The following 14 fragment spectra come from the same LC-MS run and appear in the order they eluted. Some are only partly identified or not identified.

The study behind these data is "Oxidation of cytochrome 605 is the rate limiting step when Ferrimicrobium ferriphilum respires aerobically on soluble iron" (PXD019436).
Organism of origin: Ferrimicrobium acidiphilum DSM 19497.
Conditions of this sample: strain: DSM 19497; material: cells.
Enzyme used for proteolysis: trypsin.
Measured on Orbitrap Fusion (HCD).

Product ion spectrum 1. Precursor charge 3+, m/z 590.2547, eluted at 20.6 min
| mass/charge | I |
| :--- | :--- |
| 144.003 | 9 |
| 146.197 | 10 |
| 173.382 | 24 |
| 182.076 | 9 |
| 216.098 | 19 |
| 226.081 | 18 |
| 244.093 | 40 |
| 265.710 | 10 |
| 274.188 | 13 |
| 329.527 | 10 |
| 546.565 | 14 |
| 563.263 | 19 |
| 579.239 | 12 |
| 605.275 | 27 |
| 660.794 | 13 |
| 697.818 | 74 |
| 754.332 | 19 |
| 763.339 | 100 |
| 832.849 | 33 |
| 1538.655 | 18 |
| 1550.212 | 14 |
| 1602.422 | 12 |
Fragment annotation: 216.098 -> a2; 226.081 -> b2-H2O; 244.093 -> b2; 274.188 -> y2; 563.263 -> y4; 605.275 -> y10²⁺; 660.794 -> y11-NH3²⁺; 697.818 -> y12²⁺; 754.332 -> y13-H2O²⁺; 763.339 -> y13²⁺
Peptide call: NEMGQGHSDHLC(cam)EVR, probability 0.90
Precursor error: +0.3 ppm; Explained intensity: 66%; Source protein: Uncharacterized protein (FEAC_28590, A0A0D8FT40); Measured neutral mass: 1767.742 Da

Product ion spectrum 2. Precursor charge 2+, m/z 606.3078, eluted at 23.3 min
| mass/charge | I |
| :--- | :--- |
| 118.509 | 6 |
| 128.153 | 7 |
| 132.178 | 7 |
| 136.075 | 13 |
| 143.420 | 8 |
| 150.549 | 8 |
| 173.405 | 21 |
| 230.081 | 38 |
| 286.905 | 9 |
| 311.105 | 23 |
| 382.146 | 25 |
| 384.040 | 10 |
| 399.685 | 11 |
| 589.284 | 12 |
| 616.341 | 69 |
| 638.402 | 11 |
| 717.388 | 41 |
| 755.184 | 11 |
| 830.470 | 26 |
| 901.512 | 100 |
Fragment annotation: 136.075 -> imm Y; 311.105 -> b2; 382.146 -> b3; 616.341 -> y6; 717.388 -> y7; 830.470 -> y8; 901.512 -> y9
Peptide call: YM(ox)ALTPGTSVR, probability 0.90
Precursor error: -0.5 ppm; Explained intensity: 65%; Source protein: 3-isopropylmalate dehydratase large subunit (leuC, A0A0D8FWY7); Measured neutral mass: 1210.601 Da

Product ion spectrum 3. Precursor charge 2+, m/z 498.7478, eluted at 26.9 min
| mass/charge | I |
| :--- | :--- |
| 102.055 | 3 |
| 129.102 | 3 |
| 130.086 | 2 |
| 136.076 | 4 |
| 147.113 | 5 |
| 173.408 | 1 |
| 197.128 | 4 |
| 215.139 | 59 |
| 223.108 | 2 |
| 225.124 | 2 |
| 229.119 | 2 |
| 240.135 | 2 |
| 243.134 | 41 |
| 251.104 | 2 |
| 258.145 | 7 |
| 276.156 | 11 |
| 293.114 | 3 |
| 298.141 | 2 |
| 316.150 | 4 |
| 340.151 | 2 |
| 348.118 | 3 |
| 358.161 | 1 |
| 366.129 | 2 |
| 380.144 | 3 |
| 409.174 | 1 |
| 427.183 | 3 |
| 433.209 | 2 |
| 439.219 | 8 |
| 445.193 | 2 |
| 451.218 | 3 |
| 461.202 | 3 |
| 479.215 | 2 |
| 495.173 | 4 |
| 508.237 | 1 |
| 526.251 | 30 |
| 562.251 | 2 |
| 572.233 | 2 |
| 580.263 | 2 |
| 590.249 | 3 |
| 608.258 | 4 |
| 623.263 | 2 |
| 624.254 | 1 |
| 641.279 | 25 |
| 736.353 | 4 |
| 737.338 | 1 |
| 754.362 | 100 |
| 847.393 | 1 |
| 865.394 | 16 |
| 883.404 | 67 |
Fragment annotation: 102.055 -> imm E; 129.102 -> y1-H2O; 130.086 -> y1-NH3; 136.076 -> imm Y; 147.113 -> y1; 215.139 -> a2; 223.108 -> int. SY-CO; 225.124 -> b2-H2O; 229.119 -> int. LD; 243.134 -> b2; 251.104 -> int. SY; 258.145 -> y2-H2O; 276.156 -> y2; 293.114 -> int. YE; 298.141 -> int. LDS-H2O; 316.150 -> int. LDS; 340.151 -> int. ELD-H2O; 348.118 -> int. DSY-H2O; 358.161 -> int. ELD; 366.129 -> int. DSY; 380.144 -> int. SYE; 439.219 -> y3; 445.193 -> int. ELDS; 479.215 -> int. LDSY; 495.173 -> int. DSYE; 508.237 -> y4-H2O; 526.251 -> y4; 623.263 -> y5-H2O; 624.254 -> y5-NH3; 641.279 -> y5; 736.353 -> y6-H2O; 737.338 -> y6-NH3; 754.362 -> y6; 865.394 -> y7-H2O; 883.404 -> y7
Peptide call: IELDSYEK, probability 0.99
Precursor error: -0.1 ppm; Explained intensity: 93%; Source protein: Putative pterin-4-alpha-carbinolamine dehydratase (FEAC_08340, A0A0D8FVU6); Measured neutral mass: 995.481 Da

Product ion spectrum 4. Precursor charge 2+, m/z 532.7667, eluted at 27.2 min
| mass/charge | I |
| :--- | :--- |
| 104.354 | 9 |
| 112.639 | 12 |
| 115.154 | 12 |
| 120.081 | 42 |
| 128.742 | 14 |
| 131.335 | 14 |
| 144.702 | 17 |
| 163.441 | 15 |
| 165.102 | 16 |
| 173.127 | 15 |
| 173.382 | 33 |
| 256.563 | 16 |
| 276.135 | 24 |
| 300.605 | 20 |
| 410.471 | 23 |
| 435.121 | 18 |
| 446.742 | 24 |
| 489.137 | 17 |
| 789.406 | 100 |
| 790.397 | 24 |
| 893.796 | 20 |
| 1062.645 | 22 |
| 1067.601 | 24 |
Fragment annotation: 120.081 -> imm F; 276.135 -> b2; 789.406 -> y7
Peptide call: FQDIVDEAK, probability 0.60
Measured neutral mass: 1063.519 Da

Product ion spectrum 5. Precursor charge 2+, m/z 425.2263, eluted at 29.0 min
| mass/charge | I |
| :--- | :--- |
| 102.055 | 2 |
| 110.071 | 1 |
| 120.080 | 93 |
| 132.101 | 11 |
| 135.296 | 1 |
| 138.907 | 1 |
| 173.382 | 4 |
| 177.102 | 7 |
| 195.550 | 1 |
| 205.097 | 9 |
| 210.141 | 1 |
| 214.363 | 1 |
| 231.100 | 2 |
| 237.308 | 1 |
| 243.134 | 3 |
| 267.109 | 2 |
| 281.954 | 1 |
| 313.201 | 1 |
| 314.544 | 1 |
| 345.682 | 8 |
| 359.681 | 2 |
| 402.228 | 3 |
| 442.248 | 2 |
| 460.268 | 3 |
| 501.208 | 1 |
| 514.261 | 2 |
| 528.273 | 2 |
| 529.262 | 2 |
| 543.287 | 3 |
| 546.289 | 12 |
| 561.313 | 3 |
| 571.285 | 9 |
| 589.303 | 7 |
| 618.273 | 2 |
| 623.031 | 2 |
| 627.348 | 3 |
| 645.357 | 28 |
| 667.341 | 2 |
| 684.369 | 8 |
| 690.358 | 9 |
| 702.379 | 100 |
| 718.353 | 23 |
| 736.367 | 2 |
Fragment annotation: 102.055 -> imm E; 120.080 -> imm F; 132.101 -> y1; 177.102 -> a2; 205.097 -> b2; 243.134 -> y2-H2O; 313.201 -> int. GVR; 359.681 -> b6²⁺; 460.268 -> b4; 514.261 -> int. VREE; 528.273 -> y4-H2O; 529.262 -> y4-NH3; 546.289 -> y4; 561.313 -> a5; 589.303 -> b5; 627.348 -> y5-H2O; 645.357 -> y5; 684.369 -> y6-H2O; 690.358 -> a6; 702.379 -> y6; 718.353 -> b6
Peptide call: FGVREEL, probability 0.99
Precursor error: -1.4 ppm; Explained intensity: 87%; Source protein: Methyl-accepting chemotaxis protein PctA (pctA, A0A0D8FRX0); Measured neutral mass: 848.438 Da

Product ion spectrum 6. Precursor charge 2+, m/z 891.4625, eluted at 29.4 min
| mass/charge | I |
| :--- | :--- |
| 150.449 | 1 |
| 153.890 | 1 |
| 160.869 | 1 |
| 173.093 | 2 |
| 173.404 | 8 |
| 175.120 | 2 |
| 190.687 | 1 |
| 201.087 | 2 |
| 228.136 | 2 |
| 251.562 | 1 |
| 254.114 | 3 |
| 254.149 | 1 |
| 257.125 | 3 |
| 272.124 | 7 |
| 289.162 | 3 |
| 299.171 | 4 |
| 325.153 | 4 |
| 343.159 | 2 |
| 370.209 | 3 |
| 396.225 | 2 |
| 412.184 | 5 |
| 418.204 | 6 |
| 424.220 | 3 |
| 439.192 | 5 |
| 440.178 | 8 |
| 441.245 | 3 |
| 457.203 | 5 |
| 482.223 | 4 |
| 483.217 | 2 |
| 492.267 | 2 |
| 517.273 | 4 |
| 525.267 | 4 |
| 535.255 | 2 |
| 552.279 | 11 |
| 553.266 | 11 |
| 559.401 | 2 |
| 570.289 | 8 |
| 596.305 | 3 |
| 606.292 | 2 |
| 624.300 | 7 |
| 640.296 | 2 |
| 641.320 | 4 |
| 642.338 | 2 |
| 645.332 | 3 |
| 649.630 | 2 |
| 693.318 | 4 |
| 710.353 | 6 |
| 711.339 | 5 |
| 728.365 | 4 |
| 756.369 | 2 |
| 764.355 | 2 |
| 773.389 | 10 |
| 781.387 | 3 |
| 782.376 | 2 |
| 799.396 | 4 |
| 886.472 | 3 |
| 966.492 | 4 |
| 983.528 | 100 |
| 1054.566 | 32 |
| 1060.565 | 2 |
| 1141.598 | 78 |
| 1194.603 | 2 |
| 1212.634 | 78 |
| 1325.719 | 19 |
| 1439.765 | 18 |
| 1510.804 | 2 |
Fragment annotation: 173.093 -> a2; 175.120 -> y1; 201.087 -> b2; 228.136 -> int. NL; 254.114 -> b3-H2O; 257.125 -> int. QQ; 272.124 -> b3; 289.162 -> y2; 299.171 -> int. ANL; 325.153 -> b4-H2O; 343.159 -> b4; 370.209 -> int. IQQ; 418.204 -> y3; 439.192 -> b5-H2O; 440.178 -> b5-NH3; 457.203 -> b5; 492.267 -> y8²⁺; 517.273 -> y4; 552.279 -> b6-H2O; 553.266 -> b6-NH3; 570.289 -> b6; 624.300 -> b7-NH3; 641.320 -> b7; 645.332 -> y5; 710.353 -> b8-H2O; 711.339 -> b8-NH3; 728.365 -> b8; 756.369 -> y6-NH3; 773.389 -> y6; 781.387 -> b9-H2O; 782.376 -> b9-NH3; 799.396 -> b9; 886.472 -> y7; 966.492 -> y8-NH3; 983.528 -> y8; 1054.566 -> y9; 1141.598 -> y10; 1212.634 -> y11; 1325.719 -> y12; 1439.765 -> y13; 1510.804 -> y14
Peptide call: EAAANLASAPIQQVENR, probability 0.99
Precursor error: +2.1 ppm; Explained intensity: 88%; Source protein: Daunorubicin/doxorubicin resistance ATP-binding protein DrrA (drrA1, A0A0D8FWB1); Measured neutral mass: 1780.910 Da

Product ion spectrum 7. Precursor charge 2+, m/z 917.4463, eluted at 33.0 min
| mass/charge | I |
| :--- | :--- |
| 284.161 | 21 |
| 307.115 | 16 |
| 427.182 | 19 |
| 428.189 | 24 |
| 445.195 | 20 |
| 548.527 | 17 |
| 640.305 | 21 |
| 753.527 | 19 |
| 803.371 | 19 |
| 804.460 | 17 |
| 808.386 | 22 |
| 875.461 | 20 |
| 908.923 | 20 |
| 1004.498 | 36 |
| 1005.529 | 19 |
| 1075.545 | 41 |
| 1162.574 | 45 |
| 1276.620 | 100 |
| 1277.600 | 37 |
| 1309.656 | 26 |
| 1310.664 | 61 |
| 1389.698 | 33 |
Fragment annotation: 427.182 -> b4-H2O; 445.195 -> b4; 875.461 -> y7; 908.923 -> precursor-NH3²⁺; 1004.498 -> y8; 1075.545 -> y9; 1162.574 -> y10; 1276.620 -> y11; 1389.698 -> y12
Peptide call: IDDTLNSAEDSYLHLK, probability 0.90
Precursor error: -0.6 ppm; Explained intensity: 51%; Source protein: Putative transcriptional regulator YvhJ (yvhJ, A0A0D8FXJ1); Measured neutral mass: 1832.878 Da

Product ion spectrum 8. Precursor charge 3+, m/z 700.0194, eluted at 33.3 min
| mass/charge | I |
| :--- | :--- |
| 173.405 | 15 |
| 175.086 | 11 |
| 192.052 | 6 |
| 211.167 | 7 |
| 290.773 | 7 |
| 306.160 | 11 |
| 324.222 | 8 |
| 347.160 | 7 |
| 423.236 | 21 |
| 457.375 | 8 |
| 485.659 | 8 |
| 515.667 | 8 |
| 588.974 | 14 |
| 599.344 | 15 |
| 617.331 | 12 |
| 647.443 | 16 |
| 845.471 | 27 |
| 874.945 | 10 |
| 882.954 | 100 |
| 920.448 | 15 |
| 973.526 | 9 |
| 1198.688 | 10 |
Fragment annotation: 306.160 -> a2; 423.236 -> y7²⁺; 588.974 -> y16³⁺; 845.471 -> y7; 882.954 -> y16²⁺; 973.526 -> y9
Peptide call: FWPGQHMQLGAPPEHPLR, probability 0.60
Measured neutral mass: 2097.036 Da

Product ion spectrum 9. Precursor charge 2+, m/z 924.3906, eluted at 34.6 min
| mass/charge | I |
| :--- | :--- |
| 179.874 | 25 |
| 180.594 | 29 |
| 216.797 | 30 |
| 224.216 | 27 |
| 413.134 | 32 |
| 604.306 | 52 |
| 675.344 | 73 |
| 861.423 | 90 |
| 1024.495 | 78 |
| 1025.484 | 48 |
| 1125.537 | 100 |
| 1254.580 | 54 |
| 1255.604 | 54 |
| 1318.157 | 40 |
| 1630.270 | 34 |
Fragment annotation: 413.134 -> b4-H2O; 604.306 -> y5; 675.344 -> y6; 861.423 -> y7; 1024.495 -> y8; 1125.537 -> y9; 1254.580 -> y10
Peptide call: EGEDYETYWATQAER, probability 0.90
Precursor error: +1.1 ppm; Explained intensity: 62%; Source protein: Acetate--CoA ligase (acsA2, A0A0D8FRT3); Measured neutral mass: 1846.767 Da

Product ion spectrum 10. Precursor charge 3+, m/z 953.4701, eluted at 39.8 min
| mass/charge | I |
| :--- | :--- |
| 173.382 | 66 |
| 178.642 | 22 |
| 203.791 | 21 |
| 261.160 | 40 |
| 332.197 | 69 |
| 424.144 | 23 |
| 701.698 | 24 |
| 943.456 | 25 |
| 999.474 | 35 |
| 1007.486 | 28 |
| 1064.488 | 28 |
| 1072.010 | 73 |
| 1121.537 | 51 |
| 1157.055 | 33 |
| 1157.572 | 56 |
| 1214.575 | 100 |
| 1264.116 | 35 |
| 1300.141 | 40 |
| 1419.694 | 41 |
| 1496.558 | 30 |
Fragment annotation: 261.160 -> b2; 332.197 -> b3; 943.456 -> y18²⁺; 1007.486 -> y19²⁺; 1072.010 -> y20²⁺; 1121.537 -> y21²⁺; 1157.055 -> y22²⁺; 1214.575 -> y23²⁺; 1264.116 -> y24²⁺
Peptide call: FLAVDAVEQANSGHPGTPMAM(ox)APVIYR, probability 0.55 or FLAVDAVEQANSGHPGTPM(ox)AMAPVIYR, probability 0.35
The site of the modification is ambiguous.
Source protein: Transketolase (tkt1, A0A0D8FXP6); Measured neutral mass: 2857.388 Da

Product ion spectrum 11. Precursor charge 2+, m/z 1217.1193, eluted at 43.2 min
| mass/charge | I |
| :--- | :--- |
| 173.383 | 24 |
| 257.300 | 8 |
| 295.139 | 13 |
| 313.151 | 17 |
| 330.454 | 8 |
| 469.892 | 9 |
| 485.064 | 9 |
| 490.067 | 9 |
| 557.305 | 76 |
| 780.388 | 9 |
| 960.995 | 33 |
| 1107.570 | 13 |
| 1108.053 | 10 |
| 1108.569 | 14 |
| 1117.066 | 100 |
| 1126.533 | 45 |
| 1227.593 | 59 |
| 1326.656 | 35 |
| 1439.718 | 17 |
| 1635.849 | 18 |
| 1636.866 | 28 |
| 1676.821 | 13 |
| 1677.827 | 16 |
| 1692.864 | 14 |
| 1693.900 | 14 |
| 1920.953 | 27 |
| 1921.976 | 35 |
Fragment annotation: 313.151 -> int. PGAS; 557.305 -> y5; 960.995 -> y18²⁺; 1107.570 -> b12; 1108.053 -> y22-H2O²⁺; 1108.569 -> y22-NH3²⁺; 1117.066 -> y22²⁺; 1126.533 -> y10; 1227.593 -> y11; 1326.656 -> y12; 1439.718 -> y13; 1635.849 -> y15; 1636.866 -> y15 13C; 1692.864 -> y16; 1920.953 -> y18
Peptide call: SLPGASPMGPVLVTPDELDPLGDR, probability 0.90
Precursor error: -0.7 ppm; Explained intensity: 75%; Source protein: Ureidoglycolate lyase (FEAC_17270, A0A0D8FT94); Measured neutral mass: 2432.224 Da

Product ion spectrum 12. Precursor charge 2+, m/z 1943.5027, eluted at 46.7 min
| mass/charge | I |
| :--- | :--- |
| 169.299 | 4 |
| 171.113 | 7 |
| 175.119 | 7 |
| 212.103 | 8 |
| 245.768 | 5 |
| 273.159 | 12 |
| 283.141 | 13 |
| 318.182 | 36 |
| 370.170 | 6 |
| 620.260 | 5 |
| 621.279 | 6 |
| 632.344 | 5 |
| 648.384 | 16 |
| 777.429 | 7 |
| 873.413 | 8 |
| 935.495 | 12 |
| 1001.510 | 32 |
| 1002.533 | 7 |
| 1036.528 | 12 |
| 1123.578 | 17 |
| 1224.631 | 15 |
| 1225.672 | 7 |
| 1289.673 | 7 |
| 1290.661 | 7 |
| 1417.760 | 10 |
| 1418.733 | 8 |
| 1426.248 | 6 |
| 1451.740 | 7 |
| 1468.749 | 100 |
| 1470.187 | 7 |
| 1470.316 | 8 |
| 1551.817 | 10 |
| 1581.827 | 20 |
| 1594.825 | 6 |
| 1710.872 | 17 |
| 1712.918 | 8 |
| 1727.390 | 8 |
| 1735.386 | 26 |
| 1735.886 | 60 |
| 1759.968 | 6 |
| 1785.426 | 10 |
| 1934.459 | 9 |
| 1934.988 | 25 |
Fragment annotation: 171.113 -> b2; 175.119 -> y1; 212.103 -> int. PN; 283.141 -> int. PNA; 318.182 -> b3; 370.170 -> int. PNAS; 648.384 -> y5; 777.429 -> y6; 935.495 -> y8; 1036.528 -> b10; 1123.578 -> y10; 1224.631 -> y11; 1289.673 -> b13; 1290.661 -> y23-NH3²⁺; 1417.760 -> b14; 1451.740 -> y13-NH3; 1468.749 -> y13; 1581.827 -> y14; 1710.872 -> y15; 1735.386 -> y32²⁺; 1735.886 -> y32²⁺ 13C; 1934.988 -> precursor-NH3²⁺
Peptide call: AVFVPNASYSGPVKPSLSQFVELPFTSTSAEFNVLR, probability 0.90
Precursor error: -2.1 ppm; Explained intensity: 71%; Source protein: Periplasmic oligopeptide-binding protein (oppA, A0A0D8FXN5); Measured neutral mass: 3884.991 Da

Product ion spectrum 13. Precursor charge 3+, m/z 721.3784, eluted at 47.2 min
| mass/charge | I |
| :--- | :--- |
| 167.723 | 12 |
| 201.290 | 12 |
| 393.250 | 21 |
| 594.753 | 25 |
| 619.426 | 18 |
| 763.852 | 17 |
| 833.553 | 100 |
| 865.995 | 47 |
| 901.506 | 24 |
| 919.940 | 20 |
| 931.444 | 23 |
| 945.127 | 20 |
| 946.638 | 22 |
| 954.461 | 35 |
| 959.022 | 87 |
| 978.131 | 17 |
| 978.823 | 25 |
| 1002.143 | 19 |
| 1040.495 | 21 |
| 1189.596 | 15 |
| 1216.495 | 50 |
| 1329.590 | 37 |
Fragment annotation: 393.250 -> y3; 619.426 -> y5; 763.852 -> b14-NH3²⁺; 833.553 -> y7; 865.995 -> y14²⁺; 901.506 -> y15²⁺; 946.638 -> y8; 959.022 -> y16²⁺; 1216.495 -> b11; 1329.590 -> b12
Peptide call: GGMDASQYKDYILTLLFVK, probability 0.90
Precursor error: +0.2 ppm; Explained intensity: 63%; Source protein: site-specific DNA-methyltransferase (adenine-specific) (hsdM, A0A0D8FU30); Measured neutral mass: 2161.113 Da

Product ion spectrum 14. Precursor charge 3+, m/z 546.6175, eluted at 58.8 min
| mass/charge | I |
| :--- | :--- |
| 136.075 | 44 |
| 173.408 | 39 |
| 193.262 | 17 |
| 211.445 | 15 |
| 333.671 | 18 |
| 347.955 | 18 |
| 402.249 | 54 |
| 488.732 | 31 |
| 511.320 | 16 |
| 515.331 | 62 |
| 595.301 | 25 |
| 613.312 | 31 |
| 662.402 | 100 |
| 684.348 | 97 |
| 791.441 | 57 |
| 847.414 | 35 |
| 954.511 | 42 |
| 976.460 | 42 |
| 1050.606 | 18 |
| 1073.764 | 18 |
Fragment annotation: 136.075 -> imm Y; 333.671 -> b7-H2O²⁺; 402.249 -> y3; 488.732 -> b9²⁺; 515.331 -> y4; 595.301 -> b6-H2O; 613.312 -> b6; 662.402 -> y5; 684.348 -> b7; 791.441 -> y6; 847.414 -> b8; 954.511 -> y7; 976.460 -> b9
Peptide call: RPSGQSAYEFLLNR, probability 0.90
Precursor error: -0.9 ppm; Explained intensity: 82%; Source protein: cysteine-S-conjugate beta-lyase (patB, A0A0D8FX10); Measured neutral mass: 1636.831 Da